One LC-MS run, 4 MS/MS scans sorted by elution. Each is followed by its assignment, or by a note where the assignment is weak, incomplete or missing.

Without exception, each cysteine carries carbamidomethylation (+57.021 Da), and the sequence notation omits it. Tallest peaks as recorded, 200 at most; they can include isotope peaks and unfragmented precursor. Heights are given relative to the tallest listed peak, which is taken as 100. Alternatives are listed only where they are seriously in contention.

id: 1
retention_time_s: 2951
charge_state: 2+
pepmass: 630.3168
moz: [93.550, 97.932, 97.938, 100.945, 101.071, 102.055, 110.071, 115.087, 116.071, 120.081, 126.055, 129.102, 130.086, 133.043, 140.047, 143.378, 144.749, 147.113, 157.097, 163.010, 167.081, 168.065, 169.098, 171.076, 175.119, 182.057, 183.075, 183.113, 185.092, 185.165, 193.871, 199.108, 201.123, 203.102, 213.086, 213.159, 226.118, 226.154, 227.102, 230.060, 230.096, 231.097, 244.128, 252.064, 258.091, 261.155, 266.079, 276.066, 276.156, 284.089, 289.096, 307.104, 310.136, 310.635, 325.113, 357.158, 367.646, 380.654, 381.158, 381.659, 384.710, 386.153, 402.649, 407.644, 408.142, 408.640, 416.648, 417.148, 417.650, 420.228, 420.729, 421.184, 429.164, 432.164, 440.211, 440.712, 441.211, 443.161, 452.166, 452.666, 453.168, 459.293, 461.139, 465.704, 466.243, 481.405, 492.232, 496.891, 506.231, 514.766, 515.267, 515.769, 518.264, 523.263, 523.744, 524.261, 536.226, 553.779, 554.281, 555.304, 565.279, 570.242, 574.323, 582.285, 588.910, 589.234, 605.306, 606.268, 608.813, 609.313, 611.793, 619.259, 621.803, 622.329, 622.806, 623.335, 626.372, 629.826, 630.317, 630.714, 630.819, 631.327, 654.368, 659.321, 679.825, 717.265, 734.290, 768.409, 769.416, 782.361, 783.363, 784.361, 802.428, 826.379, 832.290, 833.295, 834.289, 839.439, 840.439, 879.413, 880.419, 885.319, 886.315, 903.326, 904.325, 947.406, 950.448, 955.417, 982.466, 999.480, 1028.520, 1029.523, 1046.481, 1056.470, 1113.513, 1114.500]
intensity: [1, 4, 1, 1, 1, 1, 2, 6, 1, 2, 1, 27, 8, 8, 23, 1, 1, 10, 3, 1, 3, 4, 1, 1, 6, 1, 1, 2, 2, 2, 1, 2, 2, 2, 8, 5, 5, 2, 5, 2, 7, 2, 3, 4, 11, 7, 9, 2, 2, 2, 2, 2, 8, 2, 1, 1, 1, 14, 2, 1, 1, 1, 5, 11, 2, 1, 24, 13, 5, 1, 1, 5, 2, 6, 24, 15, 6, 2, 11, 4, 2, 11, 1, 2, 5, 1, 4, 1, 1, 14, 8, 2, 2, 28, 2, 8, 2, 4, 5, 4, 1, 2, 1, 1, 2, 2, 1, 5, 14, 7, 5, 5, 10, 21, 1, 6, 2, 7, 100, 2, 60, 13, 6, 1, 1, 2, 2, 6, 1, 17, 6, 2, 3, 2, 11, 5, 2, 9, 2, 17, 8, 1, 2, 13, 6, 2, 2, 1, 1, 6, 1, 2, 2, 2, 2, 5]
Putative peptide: (carb)-LRNQVNACNK (tentative)
Precursor neutral mass: 1258.619 Da
Peak identities:
y1	147.113
y2	261.155
y3	421.184
y5	606.268
b1	157.097
b4	555.304
b5	654.368
b6	768.409
b6(2+)	384.710
b7	839.439
b7(2+)	420.228
b8	999.480
b9	1113.513
y1-17	130.086
y2-17	244.128
y5-17	589.234
y8-17(2+)	465.704
b8-17	982.466
a1	129.102
a5	626.372
p-17(2+)	621.803
p(2+)	630.317
imm Q	101.071
imm C(cam)	133.043
b7(2+) isotope	420.729
p(2+) isotope	630.819
b6 isotope	769.416
b7 isotope	840.439

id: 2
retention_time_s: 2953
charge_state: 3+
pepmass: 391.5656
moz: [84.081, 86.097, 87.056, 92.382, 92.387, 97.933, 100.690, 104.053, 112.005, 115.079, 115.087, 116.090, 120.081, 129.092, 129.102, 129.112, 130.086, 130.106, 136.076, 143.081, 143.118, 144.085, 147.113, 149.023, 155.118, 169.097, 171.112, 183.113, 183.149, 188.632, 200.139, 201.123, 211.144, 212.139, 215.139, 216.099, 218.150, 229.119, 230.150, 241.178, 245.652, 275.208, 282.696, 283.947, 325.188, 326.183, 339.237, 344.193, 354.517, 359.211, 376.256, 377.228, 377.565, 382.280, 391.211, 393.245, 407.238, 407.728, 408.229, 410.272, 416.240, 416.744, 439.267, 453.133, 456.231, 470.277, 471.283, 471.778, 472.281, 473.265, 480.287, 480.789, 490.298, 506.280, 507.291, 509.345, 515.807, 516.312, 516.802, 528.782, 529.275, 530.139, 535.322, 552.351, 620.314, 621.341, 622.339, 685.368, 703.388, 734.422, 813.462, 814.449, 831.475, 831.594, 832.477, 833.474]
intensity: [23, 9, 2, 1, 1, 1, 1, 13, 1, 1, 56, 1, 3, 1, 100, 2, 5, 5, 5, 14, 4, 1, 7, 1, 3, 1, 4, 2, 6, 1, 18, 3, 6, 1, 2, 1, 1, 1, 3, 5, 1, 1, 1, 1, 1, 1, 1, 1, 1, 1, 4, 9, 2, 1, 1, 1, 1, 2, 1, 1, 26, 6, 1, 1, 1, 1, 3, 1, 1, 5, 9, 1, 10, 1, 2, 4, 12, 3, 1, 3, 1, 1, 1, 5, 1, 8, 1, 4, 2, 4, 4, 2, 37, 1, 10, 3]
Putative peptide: (carb)-VAKPLMNTKK (fairly confident)
Mods: carbamylation on the N-terminus
Mass error: +0.2 ppm
Cleavages seen: 9 of 9
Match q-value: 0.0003
Protein's organism: Nematostella vectensis
Precursor neutral mass: 1171.675 Da
Peak identities:
y1	147.113
y2	275.208
y3	376.256
y3(2+)	188.632
y4	490.298
y4(2+)	245.652
y5	621.341
y6	734.422
y7	831.475
y7(2+)	416.240
y8(2+)	480.287
y9(2+)	515.807
b1	143.081
b4	439.267
b5	552.351
y1-18	129.102
y1-17	130.086
y7-18	813.462
y7-17	814.449
y7-18(2+)	407.238
y7-17(2+)	407.728
y8-18(2+)	471.283
y8-17(2+)	471.778
y9-17(2+)	507.291
b3-17	325.188
b5-17	535.322
a1	115.087
internal PL-28	183.149
internal AK	200.139
internal PL	211.144
internal TK-18	212.139
internal NT	216.099
internal TK	230.150
internal NTK-18	326.183
internal KPL	339.237
internal NTK	344.193
internal PLMN	456.231
internal KPLM	470.277
internal PLMNTK	685.368
imm K-17	84.081
imm L/I	86.097
imm N	87.056
imm M	104.053
a1 isotope	116.090
y1-18 isotope	130.106
b1 isotope	144.085
y7-17(2+) isotope	408.229
y7(2+) isotope	416.744
y8-17(2+) isotope	472.281
y8(2+) isotope	480.789
y9(2+) isotope	516.312
y5 isotope	622.339
y7 isotope	832.477
y7 2nd isotope	833.474

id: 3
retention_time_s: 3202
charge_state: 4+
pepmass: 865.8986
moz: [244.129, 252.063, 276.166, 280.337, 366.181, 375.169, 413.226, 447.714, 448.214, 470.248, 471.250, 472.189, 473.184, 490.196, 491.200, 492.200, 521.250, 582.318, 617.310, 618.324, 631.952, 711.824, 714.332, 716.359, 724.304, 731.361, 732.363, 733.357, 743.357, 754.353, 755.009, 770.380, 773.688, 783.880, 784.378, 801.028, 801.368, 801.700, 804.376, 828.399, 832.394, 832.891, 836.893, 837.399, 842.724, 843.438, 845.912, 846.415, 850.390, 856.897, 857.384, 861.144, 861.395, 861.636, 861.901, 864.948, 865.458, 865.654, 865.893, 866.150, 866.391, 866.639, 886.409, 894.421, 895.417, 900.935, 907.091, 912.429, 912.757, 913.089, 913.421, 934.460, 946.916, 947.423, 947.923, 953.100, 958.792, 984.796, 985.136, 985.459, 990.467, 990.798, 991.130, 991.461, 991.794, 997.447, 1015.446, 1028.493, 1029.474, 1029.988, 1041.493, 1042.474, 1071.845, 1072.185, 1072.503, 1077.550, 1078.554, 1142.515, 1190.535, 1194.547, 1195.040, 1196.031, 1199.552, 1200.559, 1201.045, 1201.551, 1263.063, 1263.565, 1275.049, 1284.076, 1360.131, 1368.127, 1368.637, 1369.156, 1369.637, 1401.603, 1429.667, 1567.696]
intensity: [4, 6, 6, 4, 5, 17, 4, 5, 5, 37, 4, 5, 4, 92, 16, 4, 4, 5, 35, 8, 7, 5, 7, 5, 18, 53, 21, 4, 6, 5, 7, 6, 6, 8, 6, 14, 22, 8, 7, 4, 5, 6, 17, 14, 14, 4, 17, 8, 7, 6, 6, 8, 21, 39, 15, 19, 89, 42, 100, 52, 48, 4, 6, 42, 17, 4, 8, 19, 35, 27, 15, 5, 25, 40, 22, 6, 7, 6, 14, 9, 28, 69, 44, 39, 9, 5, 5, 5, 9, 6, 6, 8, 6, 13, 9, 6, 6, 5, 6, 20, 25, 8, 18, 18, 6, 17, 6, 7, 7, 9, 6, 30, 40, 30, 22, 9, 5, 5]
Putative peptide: DMKDPHPLHSSIAHPHQESDGTFYNFGHTR selected as M+2 (confident)
Mods: none
Cleavages seen: 18 of 29
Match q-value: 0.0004
Precursor neutral mass: 3459.565 Da (M+2 peak)
Peak identities:
y2	276.166
y3	413.226
y4	470.248
y5	617.310
y6	731.361
y6(2+)	366.181
y7	894.421
y7(2+)	447.714
y8	1041.493
y8(2+)	521.250
y10	1199.552
y12	1401.603
y16(2+)	946.916
y17(2+)	1015.446
y21(2+)	1194.547
y22(2+)	1263.063
y24(2+)	1368.127
y24(3+)	912.429
y26(3+)	990.467
b3	375.169
b4	490.196
b6	724.304
b8	934.460
b13	1429.667
b14(2+)	783.880
b15(2+)	832.394
b16(2+)	900.935
b18(2+)	1029.474
y6-17	714.332
y18-17(2+)	1042.474
y20-17(2+)	1142.515
b4-18	472.189
b22-17(2+)	1201.045
p-17(4+)	861.144
internal KD	244.129
internal PHPLH	582.318
y7(2+) isotope	448.214
y4 isotope	471.250
b4 isotope	491.200
b4 2nd isotope	492.200
y6 isotope	732.363
b14(2+) isotope	784.378
b15(2+) isotope	832.891
p-17(4+) isotope	861.395
y7 isotope	895.417
y24(3+) isotope	912.757
y24(3+) 2nd isotope	913.089
y24(3+) 3rd isotope	913.421
y16(2+) isotope	947.423
y16(2+) 2nd isotope	947.923
y26(3+) isotope	990.798
y26(3+) 2nd isotope	991.130
y26(3+) 3rd isotope	991.461
y21(2+) isotope	1195.040
y10 isotope	1200.559
b22-17(2+) isotope	1201.551
y22(2+) isotope	1263.565
y24(2+) isotope	1368.637

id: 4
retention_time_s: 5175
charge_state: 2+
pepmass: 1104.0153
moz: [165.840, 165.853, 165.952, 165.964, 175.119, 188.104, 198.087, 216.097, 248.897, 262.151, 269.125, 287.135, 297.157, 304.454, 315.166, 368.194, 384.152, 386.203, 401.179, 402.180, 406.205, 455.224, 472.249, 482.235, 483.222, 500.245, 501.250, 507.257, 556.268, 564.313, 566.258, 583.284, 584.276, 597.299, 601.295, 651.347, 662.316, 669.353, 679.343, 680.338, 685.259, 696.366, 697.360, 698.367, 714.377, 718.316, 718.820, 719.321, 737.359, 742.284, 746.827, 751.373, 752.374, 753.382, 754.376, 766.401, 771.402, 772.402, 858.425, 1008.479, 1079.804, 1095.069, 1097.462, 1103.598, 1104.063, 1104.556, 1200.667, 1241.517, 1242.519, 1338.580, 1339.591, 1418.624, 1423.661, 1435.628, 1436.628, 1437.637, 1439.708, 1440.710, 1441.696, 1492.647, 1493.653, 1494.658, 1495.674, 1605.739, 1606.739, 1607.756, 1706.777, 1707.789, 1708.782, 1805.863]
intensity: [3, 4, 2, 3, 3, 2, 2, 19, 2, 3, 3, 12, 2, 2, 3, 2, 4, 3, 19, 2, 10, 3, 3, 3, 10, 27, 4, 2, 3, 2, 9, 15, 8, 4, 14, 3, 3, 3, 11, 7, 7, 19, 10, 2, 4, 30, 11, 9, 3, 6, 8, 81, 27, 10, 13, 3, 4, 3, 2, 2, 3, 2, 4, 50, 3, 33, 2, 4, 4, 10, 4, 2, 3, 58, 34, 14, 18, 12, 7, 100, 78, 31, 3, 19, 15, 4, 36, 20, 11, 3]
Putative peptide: NTANVTIGPPGSACDPFTGSSR selected as M+1 (confident)
Mods: only the fixed ones
Cleavages seen: 15 of 21
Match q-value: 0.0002
Protein's organism: Nematostella vectensis
Precursor neutral mass: 2206.016 Da (M+1 peak)
Peak identities:
y1	175.119
y2	262.151
y4	406.205
y5	507.257
y7	751.373
y10	1097.462
y12	1241.517
y13	1338.580
y14	1435.628
y14(2+)	718.316
y15	1492.647
y15(2+)	746.827
y16	1605.739
y17	1706.777
y18	1805.863
b2	216.097
b3	287.135
b4	401.179
b5	500.245
b6	601.295
b7	714.377
b8	771.402
b2-18	198.087
b3-18	269.125
b4-17	384.152
b5-18	482.235
b5-17	483.222
b6-18	583.284
b7-18	696.366
b7-17	697.360
b8-17	754.376
a2	188.104
a5	472.249
internal NVT-18	297.157
internal NVT	315.166
internal TANV	386.203
b4 isotope	402.180
b5 isotope	501.250
b7-17 isotope	698.367
y14(2+) isotope	718.820
y14(2+) 2nd isotope	719.321
y7 isotope	752.374
y7 2nd isotope	753.382
b8 isotope	772.402
y12 isotope	1242.519
y13 isotope	1339.591
y14 isotope	1436.628
y14 2nd isotope	1437.637
y15 isotope	1493.653
y15 2nd isotope	1494.658
y15 3rd isotope	1495.674
y16 isotope	1606.739
y16 2nd isotope	1607.756
y17 isotope	1707.789
y17 2nd isotope	1708.782

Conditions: Sampled organism(s): Nematostella vectensis. Enzyme: trypsin. Spectra were recorded on Q Exactive using HCD fragmentation.